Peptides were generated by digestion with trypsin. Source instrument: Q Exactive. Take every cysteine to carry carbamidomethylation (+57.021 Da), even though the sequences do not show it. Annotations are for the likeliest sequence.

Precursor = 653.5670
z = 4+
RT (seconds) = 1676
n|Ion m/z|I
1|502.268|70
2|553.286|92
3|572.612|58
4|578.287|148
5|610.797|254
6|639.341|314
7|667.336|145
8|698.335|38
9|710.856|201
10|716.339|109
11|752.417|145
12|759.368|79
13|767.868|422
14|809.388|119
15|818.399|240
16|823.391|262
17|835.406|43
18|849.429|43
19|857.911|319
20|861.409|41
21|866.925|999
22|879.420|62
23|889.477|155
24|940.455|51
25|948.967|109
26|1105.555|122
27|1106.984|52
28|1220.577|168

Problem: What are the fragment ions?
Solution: 866.925 = y15++ | 767.868 = y13++ | 857.911 = y15-H2O++ | 639.341 = y5 | 610.797 = y10++ | 818.399 = y14++ | 710.856 = y12++ | 1220.577 = y10 | 889.477 = y7 | 578.287 = y15+++ | 667.336 = y11++ | 752.417 = y6 | 1105.555 = y9 | 809.388 = y14-H2O++ | 716.339 = b7 | 553.286 = y9++ | 759.368 = y13-NH3++ | 502.268 = y4 | 879.420 = b8 | 861.409 = b8-H2O | 698.335 = b7-H2O

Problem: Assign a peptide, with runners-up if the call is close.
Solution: VLSTGEEYPTNSLDSEHIHQAQR (confidence 0.99)

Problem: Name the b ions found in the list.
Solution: b7 and b8.

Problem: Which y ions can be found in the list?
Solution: y4, y5, y6, y7, y9, y10, y11, y12, y13, y14 and y15.

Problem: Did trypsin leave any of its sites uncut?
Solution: No site was missed.

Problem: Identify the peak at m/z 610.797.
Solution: Peak at m/z 610.797, assigned y10++: the last 10 residues (DSEHIHQAQR), charge 2+.